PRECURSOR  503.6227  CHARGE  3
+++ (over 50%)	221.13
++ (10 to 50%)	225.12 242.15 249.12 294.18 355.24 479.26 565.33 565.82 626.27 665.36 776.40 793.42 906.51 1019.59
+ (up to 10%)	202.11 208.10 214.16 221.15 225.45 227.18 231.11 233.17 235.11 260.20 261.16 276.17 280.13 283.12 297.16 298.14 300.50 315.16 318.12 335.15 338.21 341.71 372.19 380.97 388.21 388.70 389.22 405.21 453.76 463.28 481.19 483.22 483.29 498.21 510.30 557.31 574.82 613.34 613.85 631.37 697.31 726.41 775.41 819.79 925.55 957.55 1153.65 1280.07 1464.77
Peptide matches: {"TFLQLLQK(cm)GQFK": "likely, 75%", "something else": "long shot, 25%"}
Measured neutral mass: 1507.846 Da
Peak annotations: 221.13 = a2 | 242.15 = int. LQ | 1019.59 = y8 | 906.51 = y7 | 249.12 = b2 | 565.82 = y9-NH3 2+ | 479.26 = y4 | 776.40 = y6-NH3 | 665.36 = y5 | 294.18 = y2 | 793.42 = y6 | 355.24 = int. LQL | 214.16 = int. LQ-CO | 233.17 = int. FL-CO | 372.19 = int. QK(cm)G | 261.16 = int. FL | 510.30 = y8 2+ | 389.22 = int. FLQ | 388.70 = y6-NH3 2+ | 453.76 = y7 2+ | 276.17 = y2-H2O | 231.11 = b2-H2O | 227.18 = int. LL

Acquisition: This one is from Galleria mellonella. Sample conditions: material: saliva; time: larva; medium: beeswax. Proteolysis was carried out with trypsin. Source instrument: Q Exactive HF.